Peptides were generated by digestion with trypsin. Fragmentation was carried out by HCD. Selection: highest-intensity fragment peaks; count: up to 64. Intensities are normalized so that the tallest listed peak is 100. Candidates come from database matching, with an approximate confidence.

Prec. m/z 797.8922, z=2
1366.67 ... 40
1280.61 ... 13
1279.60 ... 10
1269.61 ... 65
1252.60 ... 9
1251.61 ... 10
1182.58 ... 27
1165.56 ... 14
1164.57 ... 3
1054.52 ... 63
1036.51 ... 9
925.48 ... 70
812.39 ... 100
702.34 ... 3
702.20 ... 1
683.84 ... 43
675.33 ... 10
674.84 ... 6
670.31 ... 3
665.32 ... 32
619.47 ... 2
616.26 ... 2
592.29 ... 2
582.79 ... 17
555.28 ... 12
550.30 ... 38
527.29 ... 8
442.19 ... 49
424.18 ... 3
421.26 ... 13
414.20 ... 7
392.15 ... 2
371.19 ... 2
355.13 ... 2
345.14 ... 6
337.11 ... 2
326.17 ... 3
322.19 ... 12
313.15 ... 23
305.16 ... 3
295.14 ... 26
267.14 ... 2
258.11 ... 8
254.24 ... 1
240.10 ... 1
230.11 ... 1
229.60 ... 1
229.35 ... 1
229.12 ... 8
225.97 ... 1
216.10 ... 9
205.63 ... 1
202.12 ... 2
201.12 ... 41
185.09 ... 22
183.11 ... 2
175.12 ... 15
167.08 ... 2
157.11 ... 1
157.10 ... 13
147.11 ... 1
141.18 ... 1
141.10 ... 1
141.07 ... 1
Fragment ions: y1 = 175.12; y2 = 322.19; y3 = 421.26; y4 = 550.30; y5 = 665.32; y6 = 812.39; y7 = 925.48; y8 = 1054.52; y9 = 1182.58; y10 = 1269.61; y11 = 1366.67; y11^2+ = 683.84; b2 = 229.12; b3 = 326.17; b6 = 670.31; y1-H2O = 157.11; y2-NH3 = 305.16; y8-H2O = 1036.51; y9-H2O = 1164.57; y9-NH3 = 1165.56; y9-H2O^2+ = 582.79; y10-H2O = 1251.61; y10-NH3 = 1252.60; y11-H2O^2+ = 674.84; y11-NH3^2+ = 675.33; a2 = 201.12; internal PS-CO = 157.10; internal PS-H2O = 167.08; internal PS = 185.09; internal SQ = 216.10; internal QE-CO = 230.11; internal QE-H2O = 240.10; internal QE = 258.11; internal PSQ-H2O = 295.14; internal PSQ = 313.15; internal SQE = 345.14; internal QEI = 371.19; internal FDE = 392.15; internal PSQE = 442.19; internal PSQEI = 555.28; internal PSQEIF = 702.34
Top candidate: DLPSQEIFDEVFR
Certainty: 99%
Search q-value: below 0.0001
Protein match: HD-GYP domain-containing protein (Bd1822, Q6MM25)
Order not shown by the fragments: D1-L2